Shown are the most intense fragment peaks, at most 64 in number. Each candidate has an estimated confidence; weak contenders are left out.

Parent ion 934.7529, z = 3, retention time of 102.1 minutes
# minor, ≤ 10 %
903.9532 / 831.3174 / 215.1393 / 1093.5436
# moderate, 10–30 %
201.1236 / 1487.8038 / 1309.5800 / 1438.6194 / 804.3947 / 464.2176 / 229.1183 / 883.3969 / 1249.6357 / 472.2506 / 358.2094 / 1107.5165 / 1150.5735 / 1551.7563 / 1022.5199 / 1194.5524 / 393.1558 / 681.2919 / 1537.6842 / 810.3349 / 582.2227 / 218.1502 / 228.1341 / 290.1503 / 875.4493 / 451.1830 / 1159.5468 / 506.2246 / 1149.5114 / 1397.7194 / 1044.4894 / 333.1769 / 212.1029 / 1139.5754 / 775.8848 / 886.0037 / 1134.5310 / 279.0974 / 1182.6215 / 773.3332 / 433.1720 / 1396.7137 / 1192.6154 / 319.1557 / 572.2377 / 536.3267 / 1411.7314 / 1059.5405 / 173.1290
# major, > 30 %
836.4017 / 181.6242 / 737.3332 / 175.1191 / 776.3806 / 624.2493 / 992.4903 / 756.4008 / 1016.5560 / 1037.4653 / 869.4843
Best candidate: YDATMVEINPMVEDSDGVVLC[+57.0215]MDAK (confidence 99%)
Formula: C117H188N28O43S4 | Mass error: +3.6 ppm | Intensity explained: 46% | Cleavages seen: 18 of 24 | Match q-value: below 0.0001 | Observed mass: 2801.237 Da | Order taken from the database: Y1-D2, A3-T4, I8-N9, P10-M11, G17-V18, A24-K25
Fragment ions:
201.1236: y2-NH3
212.1029: internal NP
218.1502: y2
228.1341: internal IN
229.1183: internal VE
279.0974: b2
333.1769: y3
433.1720: b4-H2O
451.1830: b4
464.2176: y4
572.2377: internal PMVED
582.2227: b5
624.2493: y5
681.2919: b6
737.3332: y6
810.3349: b7
836.4017: y7
883.3969: y16++
992.4903: y9
1037.4653: b9
1107.5165: y10
1194.5524: y11
1309.5800: y12
1438.6194: y13
1537.6842: y14

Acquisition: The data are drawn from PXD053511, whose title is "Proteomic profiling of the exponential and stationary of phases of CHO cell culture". Taxonomy: Cricetulus griseus. Recorded for this sample: strain: CHO-K1GS (non-antibody producing); material: cell pellet; medium: CD FortiCHO with 4 mM L-glutamine; treatment: cycloheximide before harvest; dose: 100 µg/ml for 5 min; time: 96 h (exponential phase). Digestion of the proteins employed trypsin. Setup: Orbitrap Eclipse, HCD.